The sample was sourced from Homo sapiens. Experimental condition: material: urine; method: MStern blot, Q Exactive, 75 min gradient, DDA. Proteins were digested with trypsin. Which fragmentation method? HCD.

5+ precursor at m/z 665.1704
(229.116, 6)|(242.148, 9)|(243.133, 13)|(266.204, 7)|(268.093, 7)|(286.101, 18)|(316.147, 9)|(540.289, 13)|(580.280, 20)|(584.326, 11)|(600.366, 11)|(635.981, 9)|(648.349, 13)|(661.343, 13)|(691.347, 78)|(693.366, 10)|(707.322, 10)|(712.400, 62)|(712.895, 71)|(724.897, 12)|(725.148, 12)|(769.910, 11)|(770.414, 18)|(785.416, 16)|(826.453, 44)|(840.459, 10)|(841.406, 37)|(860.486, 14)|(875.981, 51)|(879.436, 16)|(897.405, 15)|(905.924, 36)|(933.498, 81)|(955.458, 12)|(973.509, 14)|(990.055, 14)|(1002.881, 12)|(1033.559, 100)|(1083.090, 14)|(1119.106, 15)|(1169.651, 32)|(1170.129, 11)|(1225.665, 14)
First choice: ALLETSEKITAVSLDVLDKRLFWIQYNR [strong]
PTMs: none; Matched intensity: 59%; Cleavages seen: 13 of 27; Source protein: Pro-epidermal growth factor (EGF, P01133); Position in protein: 194-221; Species: Homo sapiens; Order not fixed by the main ion series: A1-K8, I9-A11, R20-F22, Q25-R28
Identified fragments: 229.12 internal LD, 242.15 internal IQ, 243.13 internal LE, 316.15 internal SLD, 580.28 y4, 584.33 y13³⁺, 648.35 y9²⁺, 693.37 y5, 712.40 y10²⁺, 712.90 y10²⁺ M+1, 769.91 y11²⁺, 770.41 y11²⁺ M+1, 826.45 y12²⁺, 875.98 y13²⁺, 879.44 y6, 933.50 y14²⁺, 990.06 y15²⁺, 1033.56 y16²⁺, 1083.09 y17²⁺, 1225.67 y20²⁺